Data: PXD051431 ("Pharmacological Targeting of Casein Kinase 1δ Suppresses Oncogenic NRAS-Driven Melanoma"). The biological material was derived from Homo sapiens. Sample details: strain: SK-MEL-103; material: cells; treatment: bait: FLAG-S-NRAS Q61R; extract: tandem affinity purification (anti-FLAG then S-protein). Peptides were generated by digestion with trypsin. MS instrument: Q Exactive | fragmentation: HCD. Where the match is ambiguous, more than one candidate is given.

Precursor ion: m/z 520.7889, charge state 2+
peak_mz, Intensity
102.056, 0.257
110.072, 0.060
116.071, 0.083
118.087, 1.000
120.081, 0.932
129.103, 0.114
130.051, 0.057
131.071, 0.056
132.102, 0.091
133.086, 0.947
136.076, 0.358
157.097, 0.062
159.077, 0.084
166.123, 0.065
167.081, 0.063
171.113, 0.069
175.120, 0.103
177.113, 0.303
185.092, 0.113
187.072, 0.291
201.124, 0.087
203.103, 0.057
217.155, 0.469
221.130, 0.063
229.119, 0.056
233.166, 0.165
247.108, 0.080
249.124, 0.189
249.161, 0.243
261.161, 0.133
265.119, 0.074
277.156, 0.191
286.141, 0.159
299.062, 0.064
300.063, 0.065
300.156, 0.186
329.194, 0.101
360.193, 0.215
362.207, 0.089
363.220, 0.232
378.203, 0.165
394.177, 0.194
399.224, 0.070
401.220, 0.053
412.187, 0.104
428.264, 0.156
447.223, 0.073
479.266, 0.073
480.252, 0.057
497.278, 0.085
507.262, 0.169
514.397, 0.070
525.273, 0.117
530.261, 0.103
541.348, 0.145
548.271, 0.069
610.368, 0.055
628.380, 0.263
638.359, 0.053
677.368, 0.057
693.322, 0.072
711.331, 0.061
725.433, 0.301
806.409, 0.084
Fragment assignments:
m/z 102.056: imm(E)
m/z 118.087: y1
m/z 120.081: imm(F)
m/z 136.076: imm(Y)
m/z 217.155: y2
m/z 249.161: a2
m/z 277.156: b2
m/z 286.141: int. GEV
m/z 300.156: int. IGE
m/z 360.193: b3-H2O
m/z 362.207: int. TFI
m/z 378.203: b3
m/z 394.177: int. YTF-H2O
m/z 399.224: int. IGEV
m/z 412.187: int. YTF
m/z 447.223: int. FIGE
m/z 497.278: a4
m/z 507.262: b4-H2O
m/z 525.273: b4
m/z 638.359: b5
m/z 677.368: b6-H2O
m/z 806.409: b7-H2O
Best hit: IYTFIGEVV (confidence 0.99)
Mods: none
Chemical formula: C51H77N9O14
Cleavages seen: 6 of 8
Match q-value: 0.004
From protein: Unconventional myosin-Id (MYO1D, O94832)
Position in protein: 38-46
Organism: Homo sapiens
Precursor neutral mass: 1039.563 Da
Specificity: one end was not made by the enzyme